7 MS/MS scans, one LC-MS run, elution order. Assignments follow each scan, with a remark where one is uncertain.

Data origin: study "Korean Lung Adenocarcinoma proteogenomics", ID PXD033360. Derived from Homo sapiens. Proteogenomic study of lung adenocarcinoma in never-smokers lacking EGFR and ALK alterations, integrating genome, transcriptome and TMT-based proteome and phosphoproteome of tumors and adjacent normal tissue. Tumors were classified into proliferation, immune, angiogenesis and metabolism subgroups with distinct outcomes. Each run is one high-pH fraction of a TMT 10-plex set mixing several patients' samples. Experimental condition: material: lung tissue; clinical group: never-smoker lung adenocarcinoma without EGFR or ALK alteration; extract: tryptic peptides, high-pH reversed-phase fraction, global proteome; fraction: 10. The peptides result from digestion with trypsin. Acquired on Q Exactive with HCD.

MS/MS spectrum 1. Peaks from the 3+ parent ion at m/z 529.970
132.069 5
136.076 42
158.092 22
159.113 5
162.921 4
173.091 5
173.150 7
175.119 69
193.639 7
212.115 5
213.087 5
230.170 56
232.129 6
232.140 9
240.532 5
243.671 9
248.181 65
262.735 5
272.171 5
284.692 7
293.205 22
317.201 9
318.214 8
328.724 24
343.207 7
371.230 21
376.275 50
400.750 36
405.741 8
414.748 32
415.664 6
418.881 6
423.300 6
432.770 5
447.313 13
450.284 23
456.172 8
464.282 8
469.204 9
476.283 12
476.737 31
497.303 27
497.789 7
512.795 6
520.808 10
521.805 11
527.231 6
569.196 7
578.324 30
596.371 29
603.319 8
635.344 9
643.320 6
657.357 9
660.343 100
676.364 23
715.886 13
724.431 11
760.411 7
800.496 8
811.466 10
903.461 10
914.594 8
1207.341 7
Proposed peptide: (+229.16)-RQVAGSVGGNTGVR with an M+1 precursor - 99%
Molecular formula: C62[13C]4H116N23[15N]O21
Taxon: Homo sapiens
Peak identities:
132.069 5 ?
136.076 42 ?
158.092 22 y1-17
159.113 5 ?
162.921 4 ?
173.091 5 ?
173.150 7 ?
175.119 69 y1
193.639 7 b1^2
212.115 5 ?
213.087 5 ?
230.170 56 cleaved tag
232.129 6 ?
232.140 9 ?
240.532 5 ?
243.671 9 ?
248.181 65 ?
262.735 5 ?
272.171 5 ?
284.692 7 ?
293.205 22 ?
317.201 9 ?
318.214 8 ?
328.724 24 ?
343.207 7 ?
371.230 21 b5^2
376.275 50 ?
400.750 36 ?
405.741 8 b6-18^2
414.748 32 b6^2
415.664 6 ?
418.881 6 ?
423.300 6 ?
432.770 5 ?
447.313 13 ?
450.284 23 ?
456.172 8 ?
464.282 8 b7^2
469.204 9 ?
476.283 12 ?
476.737 31 ?
497.303 27 b2-17
497.789 7 ?
512.795 6 b9-17^2
520.808 10 ?
521.805 11 ?
527.231 6 ?
569.196 7 ?
578.324 30 b10^2
596.371 29 b3-17
603.319 8 y6
635.344 9 ?
643.320 6 y7-17
657.357 9 b12^2
660.343 100 y7
676.364 23 ?
715.886 13 ?
724.431 11 b5-17
760.411 7 ?
800.496 8 ?
811.466 10 b6-17
903.461 10 y10
914.594 8 ?
1207.341 7 ?

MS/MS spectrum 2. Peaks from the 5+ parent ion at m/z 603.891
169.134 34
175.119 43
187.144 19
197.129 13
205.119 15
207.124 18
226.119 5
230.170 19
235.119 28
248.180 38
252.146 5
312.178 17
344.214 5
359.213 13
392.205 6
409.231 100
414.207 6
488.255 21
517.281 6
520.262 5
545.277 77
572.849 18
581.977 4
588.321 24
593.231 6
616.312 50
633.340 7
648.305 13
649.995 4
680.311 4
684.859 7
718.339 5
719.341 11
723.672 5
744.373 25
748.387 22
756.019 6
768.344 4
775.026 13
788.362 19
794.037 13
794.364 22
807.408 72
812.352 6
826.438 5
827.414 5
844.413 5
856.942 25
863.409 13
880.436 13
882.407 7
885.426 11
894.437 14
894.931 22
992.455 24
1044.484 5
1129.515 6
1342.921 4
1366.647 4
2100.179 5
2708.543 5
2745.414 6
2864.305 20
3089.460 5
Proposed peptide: (+229.16)-EEGAQTLEEDRAQTPHEDGGPQPHR with an M+2 precursor - 98%
Molecular formula: C121[13C]4H194N39[15N]O47
Taxon: Homo sapiens
Peak identities:
169.134 34 ?
175.119 43 y1
187.144 19 ?
197.129 13 ?
205.119 15 y3^2
207.124 18 internal PH-28
226.119 5 internal PQ
230.170 19 cleaved tag
235.119 28 internal PH
248.180 38 ?
252.146 5 ?
312.178 17 y2
344.214 5 ?
359.213 13 b1
392.205 6 y3-17
409.231 100 y3
414.207 6 ?
488.255 21 b2
517.281 6 a3
520.262 5 y4-17
545.277 77 b3
572.849 18 ?
581.977 4 ?
588.321 24 a4
593.231 6 internal PHEDGG
616.312 50 b4
633.340 7 ?
648.305 13 ?
649.995 4 ?
680.311 4 ?
684.859 7 ?
718.339 5 ?
719.341 11 y13-18^2
723.672 5 y19^3
744.373 25 b5
748.387 22 y7
756.019 6 b18^3
768.344 4 ?
775.026 13 b19^3
788.362 19 ?
794.037 13 b20^3
794.364 22 b20^3 iso1
807.408 72 ?
812.352 6 ?
826.438 5 ?
827.414 5 b6-18
844.413 5 ?
856.942 25 ?
863.409 13 y8
880.436 13 ?
882.407 7 ?
885.426 11 b14-18^2
894.437 14 b14^2
894.931 22 b14^2 iso1
992.455 24 y9
1044.484 5 ?
1129.515 6 y10
1342.921 4 ?
1366.647 4 ?
2100.179 5 ?
2708.543 5 ?
2745.414 6 ?
2864.305 20 ?
3089.460 5 ?

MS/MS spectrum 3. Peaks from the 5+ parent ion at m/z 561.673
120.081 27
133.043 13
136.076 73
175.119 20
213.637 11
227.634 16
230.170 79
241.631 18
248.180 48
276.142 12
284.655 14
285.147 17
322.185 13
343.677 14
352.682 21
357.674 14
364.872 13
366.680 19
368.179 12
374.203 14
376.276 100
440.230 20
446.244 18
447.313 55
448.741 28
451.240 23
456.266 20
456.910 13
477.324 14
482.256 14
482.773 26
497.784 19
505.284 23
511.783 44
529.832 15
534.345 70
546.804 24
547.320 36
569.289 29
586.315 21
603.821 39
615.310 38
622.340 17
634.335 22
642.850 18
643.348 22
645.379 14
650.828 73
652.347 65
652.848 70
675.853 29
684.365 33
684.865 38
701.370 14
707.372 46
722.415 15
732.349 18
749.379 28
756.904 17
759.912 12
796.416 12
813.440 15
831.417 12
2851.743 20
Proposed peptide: (+229.16)-SHNLDM(+15.99)IQFTESC(+57.02)SMDQSAK(+229.16) with an M+1 precursor - 35%; (+229.16)-SHNLDMIQFTESC(+57.02)SM(+15.99)DQSAK(+229.16) with an M+1 precursor - 30%
Same sequence; the site is what is uncertain.
Peak identities, taking the likeliest candidate:
120.081 27 imm(F)
133.043 13 imm(C(cam))
136.076 73 ?
175.119 20 ?
213.637 11 ?
227.634 16 b2^2
230.170 79 cleaved tag
241.631 18 ?
248.180 48 ?
276.142 12 b3-17^2
284.655 14 b3^2
285.147 17 ?
322.185 13 ?
343.677 14 ?
352.682 21 ?
357.674 14 ?
364.872 13 ?
366.680 19 ?
368.179 12 ?
374.203 14 ?
376.276 100 y1
440.230 20 ?
446.244 18 ?
447.313 55 y2
448.741 28 ?
451.240 23 ?
456.266 20 ?
456.910 13 ?
477.324 14 ?
482.256 14 ?
482.773 26 ?
497.784 19 ?
505.284 23 ?
511.783 44 ?
529.832 15 ?
534.345 70 y3
546.804 24 ?
547.320 36 ?
569.289 29 ?
586.315 21 ?
603.821 39 ?
615.310 38 ?
622.340 17 ?
634.335 22 ?
642.850 18 ?
643.348 22 ?
645.379 14 y4-17
650.828 73 ?
652.347 65 ?
652.848 70 ?
675.853 29 ?
684.365 33 ?
684.865 38 ?
701.370 14 ?
707.372 46 ?
722.415 15 ?
732.349 18 ?
749.379 28 ?
756.904 17 ?
759.912 12 ?
796.416 12 b5
813.440 15 ?
831.417 12 ?
2851.743 20 ?

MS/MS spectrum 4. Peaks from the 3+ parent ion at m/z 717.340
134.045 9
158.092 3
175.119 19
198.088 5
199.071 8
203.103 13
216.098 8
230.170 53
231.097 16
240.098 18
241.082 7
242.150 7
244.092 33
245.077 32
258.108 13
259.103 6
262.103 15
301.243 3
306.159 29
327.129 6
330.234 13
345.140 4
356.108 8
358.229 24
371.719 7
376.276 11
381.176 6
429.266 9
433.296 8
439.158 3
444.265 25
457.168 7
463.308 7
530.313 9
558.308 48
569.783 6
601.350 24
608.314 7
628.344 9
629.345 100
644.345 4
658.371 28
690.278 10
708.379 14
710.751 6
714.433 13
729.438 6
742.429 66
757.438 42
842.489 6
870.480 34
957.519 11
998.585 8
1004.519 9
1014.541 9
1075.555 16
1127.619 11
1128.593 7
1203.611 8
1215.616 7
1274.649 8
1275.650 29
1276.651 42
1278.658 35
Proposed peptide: (+229.16)-VDNALQSGNSQESVTEQD - 99%
Molecular formula: C83[13C]4H141N24[15N]O38
Termini: one end was not made by the enzyme
Peak identities:
134.045 9 y1
158.092 3 ?
175.119 19 ?
198.088 5 ?
199.071 8 ?
203.103 13 ?
216.098 8 ?
230.170 53 cleaved tag
231.097 16 ?
240.098 18 ?
241.082 7 ?
242.150 7 ?
244.092 33 y2-18
245.077 32 y2-17
258.108 13 ?
259.103 6 internal SGN
262.103 15 y2
301.243 3 a1
306.159 29 ?
327.129 6 internal SQE-18
330.234 13 ?
345.140 4 internal SQE
356.108 8 ?
358.229 24 ?
371.719 7 ?
376.276 11 ?
381.176 6 ?
429.266 9 ?
433.296 8 ?
439.158 3 ?
444.265 25 b2
457.168 7 ?
463.308 7 ?
530.313 9 a3
558.308 48 b3
569.783 6 ?
601.350 24 a4
608.314 7 ?
628.344 9 ?
629.345 100 b4
644.345 4 ?
658.371 28 ?
690.278 10 ?
708.379 14 ?
710.751 6 ?
714.433 13 a5
729.438 6 ?
742.429 66 b5
757.438 42 ?
842.489 6 a6
870.480 34 b6
957.519 11 b7
998.585 8 ?
1004.519 9 ?
1014.541 9 b8
1075.555 16 ?
1127.619 11 ?
1128.593 7 b9
1203.611 8 ?
1215.616 7 b10
1274.649 8 ?
1275.650 29 ?
1276.651 42 ?
1278.658 35 ?

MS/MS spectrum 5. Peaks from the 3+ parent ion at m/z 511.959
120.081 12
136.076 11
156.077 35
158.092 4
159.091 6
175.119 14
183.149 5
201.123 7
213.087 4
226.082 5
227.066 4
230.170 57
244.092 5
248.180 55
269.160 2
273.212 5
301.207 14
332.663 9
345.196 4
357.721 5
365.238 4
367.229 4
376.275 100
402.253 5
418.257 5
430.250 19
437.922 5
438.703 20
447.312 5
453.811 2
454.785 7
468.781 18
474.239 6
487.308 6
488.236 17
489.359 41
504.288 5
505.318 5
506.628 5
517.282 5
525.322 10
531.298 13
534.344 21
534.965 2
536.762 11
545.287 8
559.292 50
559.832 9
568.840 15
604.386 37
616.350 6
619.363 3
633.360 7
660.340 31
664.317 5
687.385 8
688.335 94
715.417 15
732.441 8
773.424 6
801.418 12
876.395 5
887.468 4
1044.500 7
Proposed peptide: (+229.16)-AEEELQDIK(+229.16) with an M+1 precursor - 99%
Molecular formula: C61[13C]8H115N13[15N]2O23
Taxon: Homo sapiens
Peak identities:
120.081 12 ?
136.076 11 ?
156.077 35 ?
158.092 4 ?
159.091 6 ?
175.119 14 ?
183.149 5 ?
201.123 7 ?
213.087 4 ?
226.082 5 ?
227.066 4 ?
230.170 57 cleaved tag
244.092 5 internal QD
248.180 55 ?
269.160 2 ?
273.212 5 a1
301.207 14 b1
332.663 9 ?
345.196 4 ?
357.721 5 y4-18^2
365.238 4 ?
367.229 4 ?
376.275 100 y1
402.253 5 a2
418.257 5 ?
430.250 19 b2
437.922 5 ?
438.703 20 ?
447.312 5 ?
453.811 2 ?
454.785 7 ?
468.781 18 ?
474.239 6 ?
487.308 6 ?
488.236 17 ?
489.359 41 y2
504.288 5 ?
505.318 5 ?
506.628 5 ?
517.282 5 ?
525.322 10 ?
531.298 13 a3
534.344 21 ?
534.965 2 ?
536.762 11 ?
545.287 8 ?
559.292 50 b3
559.832 9 ?
568.840 15 ?
604.386 37 y3
616.350 6 ?
619.363 3 ?
633.360 7 ?
660.340 31 a4
664.317 5 ?
687.385 8 ?
688.335 94 b4
715.417 15 y4-17
732.441 8 y4
773.424 6 a5
801.418 12 b5
876.395 5 ?
887.468 4 ?
1044.500 7 b7

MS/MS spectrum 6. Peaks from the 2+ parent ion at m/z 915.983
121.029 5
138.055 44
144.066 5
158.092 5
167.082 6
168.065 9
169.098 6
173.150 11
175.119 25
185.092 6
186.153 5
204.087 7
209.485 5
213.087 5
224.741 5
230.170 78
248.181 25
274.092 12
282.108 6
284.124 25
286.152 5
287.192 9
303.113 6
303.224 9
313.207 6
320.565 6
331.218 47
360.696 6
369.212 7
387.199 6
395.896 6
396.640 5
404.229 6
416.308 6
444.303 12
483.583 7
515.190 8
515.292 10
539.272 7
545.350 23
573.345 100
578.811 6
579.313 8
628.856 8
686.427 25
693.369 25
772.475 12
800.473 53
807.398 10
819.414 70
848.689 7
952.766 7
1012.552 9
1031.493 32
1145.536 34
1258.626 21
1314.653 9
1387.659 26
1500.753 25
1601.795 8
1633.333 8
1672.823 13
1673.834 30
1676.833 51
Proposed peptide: (+229.16)-TIEINPDC(+57.02)AAITQR - 99%
Molecular formula: C74[13C]4H132N21[15N]O26S
Taxon: Homo sapiens
Termini: one end was not made by the enzyme
Peak identities:
121.029 5 ?
138.055 44 ?
144.066 5 ?
158.092 5 y1-17
167.082 6 ?
168.065 9 ?
169.098 6 ?
173.150 11 ?
175.119 25 y1
185.092 6 internal PD-28
186.153 5 ?
204.087 7 ?
209.485 5 ?
213.087 5 internal PD
224.741 5 ?
230.170 78 cleaved tag
248.181 25 ?
274.092 12 ?
282.108 6 ?
284.124 25 ?
286.152 5 y2-17
287.192 9 ?
303.113 6 internal C(+57.02)AA
303.224 9 a1
313.207 6 ?
320.565 6 ?
331.218 47 b1
360.696 6 ?
369.212 7 ?
387.199 6 y3-17
395.896 6 ?
396.640 5 ?
404.229 6 y3
416.308 6 a2
444.303 12 b2
483.583 7 ?
515.190 8 internal PDC(+57.02)AA
515.292 10 ?
539.272 7 ?
545.350 23 a3
573.345 100 b3
578.811 6 ?
579.313 8 ?
628.856 8 ?
686.427 25 b4
693.369 25 ?
772.475 12 a5
800.473 53 b5
807.398 10 ?
819.414 70 y7
848.689 7 ?
952.766 7 ?
1012.552 9 b7
1031.493 32 y9
1145.536 34 y10
1258.626 21 y11
1314.653 9 b10
1387.659 26 y12
1500.753 25 y13
1601.795 8 ?
1633.333 8 ?
1672.823 13 ?
1673.834 30 ?
1676.833 51 ?

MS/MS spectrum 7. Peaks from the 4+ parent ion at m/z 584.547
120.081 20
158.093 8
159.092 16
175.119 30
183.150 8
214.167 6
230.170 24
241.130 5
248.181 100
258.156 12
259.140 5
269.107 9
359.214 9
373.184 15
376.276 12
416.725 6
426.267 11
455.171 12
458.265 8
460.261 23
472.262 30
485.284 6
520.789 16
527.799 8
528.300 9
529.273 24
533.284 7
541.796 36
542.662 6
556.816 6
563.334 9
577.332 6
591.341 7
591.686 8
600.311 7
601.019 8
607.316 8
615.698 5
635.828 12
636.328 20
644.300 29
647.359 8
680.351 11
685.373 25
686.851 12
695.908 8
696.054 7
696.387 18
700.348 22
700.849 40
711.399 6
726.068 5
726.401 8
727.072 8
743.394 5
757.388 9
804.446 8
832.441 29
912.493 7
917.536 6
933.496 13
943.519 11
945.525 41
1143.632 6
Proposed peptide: (+229.16)-ETPQFLHMGEIIDGVDM(+15.99)R with an M+2 precursor - 90%
Molecular formula: C98[13C]4H162N25[15N]O32S2
Taxon: Homo sapiens
Peak identities:
120.081 20 imm(F)
158.093 8 y1-17
159.092 16 ?
175.119 30 y1
183.150 8 ?
214.167 6 ?
230.170 24 cleaved tag
241.130 5 ?
248.181 100 ?
258.156 12 y2-64
259.140 5 ?
269.107 9 ?
359.214 9 b1
373.184 15 y3-64
376.276 12 ?
416.725 6 ?
426.267 11 ?
455.171 12 internal HMGE
458.265 8 ?
460.261 23 b2
472.262 30 ?
485.284 6 ?
520.789 16 ?
527.799 8 ?
528.300 9 ?
529.273 24 y5-64
533.284 7 b7-17^2
541.796 36 b7^2
542.662 6 ?
556.816 6 ?
563.334 9 ?
577.332 6 ?
591.341 7 ?
591.686 8 ?
600.311 7 ?
601.019 8 ?
607.316 8 b8^2
615.698 5 ?
635.828 12 b9^2
636.328 20 b9^2 iso1
644.300 29 y6-64
647.359 8 ?
680.351 11 ?
685.373 25 b4
686.851 12 ?
695.908 8 ?
696.054 7 ?
696.387 18 ?
700.348 22 b10^2
700.849 40 b10^2 iso1
711.399 6 ?
726.068 5 ?
726.401 8 ?
727.072 8 ?
743.394 5 ?
757.388 9 y7-64
804.446 8 a5
832.441 29 b5
912.493 7 ?
917.536 6 a6
933.496 13 ?
943.519 11 ?
945.525 41 b6
1143.632 6 ?